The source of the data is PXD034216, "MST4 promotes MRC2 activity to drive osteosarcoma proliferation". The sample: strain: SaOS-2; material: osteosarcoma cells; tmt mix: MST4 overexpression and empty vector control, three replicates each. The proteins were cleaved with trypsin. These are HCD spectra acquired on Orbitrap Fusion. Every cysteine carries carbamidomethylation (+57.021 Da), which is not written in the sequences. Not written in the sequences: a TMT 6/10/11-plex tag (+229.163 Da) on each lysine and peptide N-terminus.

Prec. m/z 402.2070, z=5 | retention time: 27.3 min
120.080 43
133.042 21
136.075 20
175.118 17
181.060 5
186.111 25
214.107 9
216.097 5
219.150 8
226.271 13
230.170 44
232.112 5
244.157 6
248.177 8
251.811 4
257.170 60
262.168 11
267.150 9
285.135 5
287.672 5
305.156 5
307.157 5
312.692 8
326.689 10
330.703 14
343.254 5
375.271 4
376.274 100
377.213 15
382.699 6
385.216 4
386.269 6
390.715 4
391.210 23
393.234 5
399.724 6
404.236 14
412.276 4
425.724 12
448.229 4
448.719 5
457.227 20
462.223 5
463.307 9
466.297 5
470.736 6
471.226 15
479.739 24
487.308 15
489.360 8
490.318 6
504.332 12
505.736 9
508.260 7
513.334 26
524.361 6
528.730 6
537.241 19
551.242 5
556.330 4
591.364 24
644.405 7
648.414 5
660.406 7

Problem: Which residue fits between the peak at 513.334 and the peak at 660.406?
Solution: The gap is 147.072, which matches phenylalanine (F), residue mass 147.068.

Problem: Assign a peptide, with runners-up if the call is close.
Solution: RHEECCVFFHK
How sure: 0.99
Also possible: none close

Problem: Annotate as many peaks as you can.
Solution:
376.274  y1+ +K
513.334  y2+ +H
257.170  y2++
660.406  y3+ +F
330.703  y3++
404.236  y4++ +F
386.269  b1+ +R
262.168  b2++ +H
326.689  b3++ +E
391.210  b4++ +E
471.226  b5++ +C
551.242  b6++ +C
382.699  b4-NH3++
462.223  b5-H2O++
285.135  int FH
120.080  Imm-F
133.042  Imm-C(cam)
230.170  intact tag

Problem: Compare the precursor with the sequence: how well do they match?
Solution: The calculated m/z equals 402.2077; accordingly, the error equals -1.7 ppm.